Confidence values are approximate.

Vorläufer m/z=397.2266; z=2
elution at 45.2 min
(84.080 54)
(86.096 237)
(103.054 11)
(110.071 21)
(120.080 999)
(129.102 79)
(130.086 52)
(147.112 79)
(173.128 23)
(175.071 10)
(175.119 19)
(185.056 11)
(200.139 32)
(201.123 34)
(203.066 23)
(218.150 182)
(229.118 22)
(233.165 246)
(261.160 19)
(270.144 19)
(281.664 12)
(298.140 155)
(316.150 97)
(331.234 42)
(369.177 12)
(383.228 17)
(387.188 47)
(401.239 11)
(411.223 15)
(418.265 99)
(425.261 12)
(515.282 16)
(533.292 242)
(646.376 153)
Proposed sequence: FLDSLAK (almost certain, 99%)
Chemical formula: C37H60N8O11; Calculated monoisotopic mass: 792.4382 Da; Share of listed intensity explained: 95%; Backbone bonds with an ion: 6 of 6; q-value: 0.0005
Fragment annotation: 147.112 [y1], 218.150 [y2], 331.234 [y3], 418.265 [y4], 533.292 [y5], 646.376 [y6], 261.160 [b2], 129.102 [y1-H2O], 130.086 [y1-NH3], 200.139 [y2-H2O], 201.123 [y2-NH3], 401.239 [y4-NH3], 515.282 [y5-H2O], 233.165 [a2], 175.071 [int. DS-CO], 185.056 [int. DS-H2O], 203.066 [int. DS], 229.118 [int. LD], 298.140 [int. LDS-H2O], 316.150 [int. LDS], 387.188 [int. DSLA], 84.080 [immonium K-NH3], 86.096 [immonium L/I], 120.080 [immonium F]

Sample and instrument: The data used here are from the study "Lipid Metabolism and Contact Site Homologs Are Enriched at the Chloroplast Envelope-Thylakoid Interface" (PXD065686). The material is from Lathyrus oleraceus. The study asks how lipids move from the chloroplast envelope to the thylakoid membrane, testing for direct membrane contacts. Pea chloroplast membranes were split into inner envelope and thylakoid fractions and then separated on continuous sucrose gradients. Serial gradient fractions were profiled by proteomics to find proteins enriched in an intermediate-density membrane population. Sample conditions: material: chloroplast membrane fraction; extract: sucrose gradient membrane fraction, in-gel tryptic digest. The sample was digested using trypsin. These spectra were measured on Orbitrap Eclipse.